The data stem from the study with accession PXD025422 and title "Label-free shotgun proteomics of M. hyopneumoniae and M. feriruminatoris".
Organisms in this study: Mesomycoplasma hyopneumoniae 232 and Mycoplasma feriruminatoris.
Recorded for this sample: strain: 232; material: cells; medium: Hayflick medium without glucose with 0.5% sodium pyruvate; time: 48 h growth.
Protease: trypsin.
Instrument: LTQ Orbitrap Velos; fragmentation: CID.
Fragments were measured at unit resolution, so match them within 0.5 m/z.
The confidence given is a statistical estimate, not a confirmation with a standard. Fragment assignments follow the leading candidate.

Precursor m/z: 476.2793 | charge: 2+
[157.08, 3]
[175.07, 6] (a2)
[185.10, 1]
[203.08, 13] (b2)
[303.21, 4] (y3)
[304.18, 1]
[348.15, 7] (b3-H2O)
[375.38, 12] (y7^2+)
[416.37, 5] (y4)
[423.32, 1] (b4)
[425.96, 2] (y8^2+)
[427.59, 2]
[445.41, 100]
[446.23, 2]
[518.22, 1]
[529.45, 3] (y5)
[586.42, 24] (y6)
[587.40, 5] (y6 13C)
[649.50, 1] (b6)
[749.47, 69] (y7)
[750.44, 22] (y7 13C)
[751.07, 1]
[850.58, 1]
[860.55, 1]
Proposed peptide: TTYGILGVK (prob. 0.99)
Modified residues: none
Mass error: +0.4 ppm
Matched intensity: 60%
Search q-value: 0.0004
Precursor neutral mass: 950.544 Da
Order not shown by the fragments: G7-K9